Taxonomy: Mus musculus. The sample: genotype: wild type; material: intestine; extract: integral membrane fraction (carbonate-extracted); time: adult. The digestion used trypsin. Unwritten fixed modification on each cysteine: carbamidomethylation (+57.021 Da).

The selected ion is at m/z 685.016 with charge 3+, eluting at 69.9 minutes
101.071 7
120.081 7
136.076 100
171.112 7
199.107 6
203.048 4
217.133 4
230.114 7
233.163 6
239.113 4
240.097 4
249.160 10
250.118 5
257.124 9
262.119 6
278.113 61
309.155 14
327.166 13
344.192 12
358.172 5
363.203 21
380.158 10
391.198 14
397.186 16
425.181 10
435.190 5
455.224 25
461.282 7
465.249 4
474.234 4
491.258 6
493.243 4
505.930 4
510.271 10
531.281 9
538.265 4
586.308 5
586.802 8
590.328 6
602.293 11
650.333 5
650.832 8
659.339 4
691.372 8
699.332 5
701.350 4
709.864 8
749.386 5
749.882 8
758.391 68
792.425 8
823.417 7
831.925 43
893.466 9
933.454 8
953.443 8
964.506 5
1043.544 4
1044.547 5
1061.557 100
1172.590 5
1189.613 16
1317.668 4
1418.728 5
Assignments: 461.282 (y4), 590.328 (y5), 691.372 (y6), 792.425 (y7), 893.466 (y8), 964.506 (y9), 1061.557 (y10), 531.281 (y10^2), 1189.613 (y11), 1317.668 (y12), 659.339 (y12^2), 1418.728 (y13), 709.864 (y13^2), 758.391 (y14^2), 831.925 (y15^2), 278.113 (b3), 391.198 (b4), 538.265 (b5), 1043.544 (y10-H2O), 1172.590 (y11-NH3), 586.308 (y11-H2O^2), 586.802 (y11-NH3^2), 650.333 (y12-H2O^2), 650.832 (y12-NH3^2), 701.350 (y13-NH3^2), 749.386 (y14-H2O^2), 749.882 (y14-NH3^2), 823.417 (y15-NH3^2), 250.118 (a3), 363.203 (a4), 510.271 (a5), 171.112 (internal PT-CO), 199.107 (internal PT), 230.114 (internal TQ), 257.124 (internal QQ), 309.155 (internal PTQ-H2O), 327.166 (internal PTQ), 358.172 (internal TQQ), 455.224 (internal PTQQ), 474.234 (internal FPTQ), 101.071 (immonium Q), 120.081 (immonium F), 136.076 (immonium Y), 1044.547 (y10-H2O+i)
Potential peptides:
1) GGYIFPTQQPATTTEASRK [high, 99%]
Monoisotopic mass: 2052.0276 Da
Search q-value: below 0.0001
Protein match: Sucrase-isomaltase, intestinal (Mgam, A0A571BF69)
Position in protein: 791-809
Order not fixed by the main ion series: G1-Y3, A16-K19